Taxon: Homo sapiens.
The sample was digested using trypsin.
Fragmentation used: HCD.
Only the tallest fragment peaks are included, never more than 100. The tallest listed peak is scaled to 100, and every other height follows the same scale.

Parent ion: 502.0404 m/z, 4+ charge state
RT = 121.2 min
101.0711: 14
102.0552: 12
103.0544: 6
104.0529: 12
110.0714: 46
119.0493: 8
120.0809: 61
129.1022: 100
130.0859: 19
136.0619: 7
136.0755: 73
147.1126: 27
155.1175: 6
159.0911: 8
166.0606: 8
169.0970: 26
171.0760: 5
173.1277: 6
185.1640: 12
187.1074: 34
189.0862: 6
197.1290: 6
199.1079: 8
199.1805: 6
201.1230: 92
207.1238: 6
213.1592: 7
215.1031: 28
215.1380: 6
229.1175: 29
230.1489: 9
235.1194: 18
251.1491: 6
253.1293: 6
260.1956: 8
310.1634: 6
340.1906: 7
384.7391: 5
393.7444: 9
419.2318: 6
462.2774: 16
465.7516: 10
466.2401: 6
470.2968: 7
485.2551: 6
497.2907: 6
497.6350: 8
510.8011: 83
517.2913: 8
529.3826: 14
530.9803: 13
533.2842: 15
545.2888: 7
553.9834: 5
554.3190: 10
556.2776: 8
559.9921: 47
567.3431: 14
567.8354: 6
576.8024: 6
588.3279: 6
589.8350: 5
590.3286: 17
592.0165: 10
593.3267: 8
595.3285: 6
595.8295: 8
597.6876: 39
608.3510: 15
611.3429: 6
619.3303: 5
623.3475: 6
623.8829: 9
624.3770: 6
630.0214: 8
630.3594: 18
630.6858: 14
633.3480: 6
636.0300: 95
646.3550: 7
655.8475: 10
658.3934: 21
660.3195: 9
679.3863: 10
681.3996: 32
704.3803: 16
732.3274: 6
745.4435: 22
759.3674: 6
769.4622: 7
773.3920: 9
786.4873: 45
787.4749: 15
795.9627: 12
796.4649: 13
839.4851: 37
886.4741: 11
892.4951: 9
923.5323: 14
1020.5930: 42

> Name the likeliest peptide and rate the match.
VDISTKDLLPHQELRIK
Confidence: high

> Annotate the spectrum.
147.11 y_1
260.20 y_2
529.38 y_4
786.49 y_6
393.74 y_6++
923.53 y_7
462.28 y_7++
1020.59 y_8
510.80 y_8++
567.34 y_9++
623.88 y_10++
681.40 y_11++
745.44 y_12++
795.96 y_13++
530.98 y_13+++
839.49 y_14++
559.99 y_14+++
597.69 y_15+++
636.03 y_16+++
215.10 b_2
129.10 y_1-H2O
130.09 y_1-NH3
769.46 y_6-NH3
384.74 y_6-H2O++
187.11 a_2
171.08 internal ST-H2O
173.13 internal IS-CO
189.09 internal ST
201.12 internal IS
207.12 internal PH-CO
229.12 internal DI
230.15 internal TK
235.12 internal PH
470.30 internal KDLL
101.07 imm. Q
102.06 imm. E
110.07 imm. H
796.46 y_13++ isotope

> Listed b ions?
b2.

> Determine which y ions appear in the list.
y1, y2, y4, y6, y7, y8, y9, y10, y11, y12, y13, y14, y15 and y16.